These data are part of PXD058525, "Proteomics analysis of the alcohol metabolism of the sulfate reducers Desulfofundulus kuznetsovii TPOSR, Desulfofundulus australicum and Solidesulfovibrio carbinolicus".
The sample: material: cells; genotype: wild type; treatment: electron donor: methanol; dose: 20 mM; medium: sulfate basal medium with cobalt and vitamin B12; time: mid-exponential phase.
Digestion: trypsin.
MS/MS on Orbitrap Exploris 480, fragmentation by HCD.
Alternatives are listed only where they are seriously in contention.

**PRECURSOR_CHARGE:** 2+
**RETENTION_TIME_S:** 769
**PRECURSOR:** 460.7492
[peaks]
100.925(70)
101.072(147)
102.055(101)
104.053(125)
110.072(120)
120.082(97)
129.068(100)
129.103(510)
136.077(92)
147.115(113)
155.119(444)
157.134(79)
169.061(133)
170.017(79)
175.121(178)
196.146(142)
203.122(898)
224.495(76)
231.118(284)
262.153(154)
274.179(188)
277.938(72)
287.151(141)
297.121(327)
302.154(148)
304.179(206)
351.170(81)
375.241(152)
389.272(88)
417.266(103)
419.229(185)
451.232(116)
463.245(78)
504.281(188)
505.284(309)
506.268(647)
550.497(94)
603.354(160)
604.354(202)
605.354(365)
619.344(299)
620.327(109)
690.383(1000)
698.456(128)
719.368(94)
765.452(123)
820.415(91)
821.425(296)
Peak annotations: 104.05 = immonium M, 129.10 = y1-18, 147.12 = y1, 203.12 = a2, 231.12 = b2, 302.15 = b3, 419.23 = y5, 506.27 = y6, 619.34 = y7, 690.38 = y8, 821.43 = y9
Proposed sequence: VMAISGGSAK
P(correct): 99%
Next best: none
Chemical formula: C38H69N11O13S
Mass error: +4.5 ppm
Matched intensity: 45%
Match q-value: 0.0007
Source protein: Response regulator (C3Y92_04400, A0A4P6HHC6)